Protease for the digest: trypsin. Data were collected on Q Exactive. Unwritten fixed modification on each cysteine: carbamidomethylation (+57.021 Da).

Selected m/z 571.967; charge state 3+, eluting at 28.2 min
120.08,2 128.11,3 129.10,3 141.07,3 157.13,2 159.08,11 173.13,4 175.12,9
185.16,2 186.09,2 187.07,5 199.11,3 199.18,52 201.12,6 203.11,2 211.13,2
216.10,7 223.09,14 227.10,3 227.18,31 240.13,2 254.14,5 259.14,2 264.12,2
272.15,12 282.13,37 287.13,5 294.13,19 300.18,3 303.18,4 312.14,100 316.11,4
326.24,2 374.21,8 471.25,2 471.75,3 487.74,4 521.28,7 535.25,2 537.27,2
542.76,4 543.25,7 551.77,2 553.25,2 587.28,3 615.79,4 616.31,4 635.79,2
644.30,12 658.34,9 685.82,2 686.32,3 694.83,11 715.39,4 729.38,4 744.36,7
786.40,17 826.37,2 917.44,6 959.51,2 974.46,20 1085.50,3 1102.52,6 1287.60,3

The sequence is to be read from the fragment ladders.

Charge 3+ and m/z 571.967 put the neutral mass of the precursor at 1712.879 Da.

From a start of water plus a proton (19.018), the y ions read from the C-terminal end:
y1 175.12: +156.10 = R
y2 303.18: +128.06 = Q
y3 374.21: +71.03 = A
y4 521.28: +147.07 = F
y5 658.34: +137.06 = H
y6 729.38: +71.04 = A
y7 786.40: +57.02 = G
y8 917.44: +131.04 = M
y9 974.46: +57.02 = G
y10 1102.52: +128.06 = Q
y 1287.60: +185.08 = possibly A + N, or G + Q
Delta (MH+ - last y): 426.29 = a stretch of undetermined residues

b series, read from the N-terminus, beginning at a proton (1.007):
b2 227.18: +226.17 = maybe L/I + L/I
b3 326.24: +99.06 = V

The complement of y 1287.60 lies 101.05 from b 326.24: T

Combined: [226.17]VT[185.08]QGMGAHFAQR. These steps give only the mass of each gap.

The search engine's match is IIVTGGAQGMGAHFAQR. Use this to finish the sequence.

226.17 Da is II, whose residues add up to 226.168.
185.08 Da is GGA, whose residues add up to 185.080.
Peptide mass: 1712.878 Da (calculated).

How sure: 0.99
Ion assignments: 120.08 is imm. F | 141.07 is internal TG-H2O | 159.08 is internal TG | 173.13 is internal VT-CO | 175.12 is y1 | 186.09 is internal QG | 199.18 is a2 | 201.12 is internal VT | 216.10 is internal TGG | 227.18 is b2 | 287.13 is internal TGGA | 303.18 is y2 | 326.24 is b3 | 374.21 is y3 | 487.74 is y9 2+ | 521.28 is y4 | 543.25 is y10-NH3 2+ | 551.77 is y10 2+ | 587.28 is y11 2+ | 615.79 is y12 2+ | 635.79 is y13-NH3 2+ | 644.30 is y13 2+ | 658.34 is y5 | 685.82 is y14-H2O 2+ | 686.32 is y14-NH3 2+ | 694.83 is y14 2+ | 729.38 is y6 | 744.36 is y15 2+ | 786.40 is y7 | 917.44 is y8 | 974.46 is y9 | 1085.50 is y10-NH3 | 1102.52 is y10 | 1287.60 is y13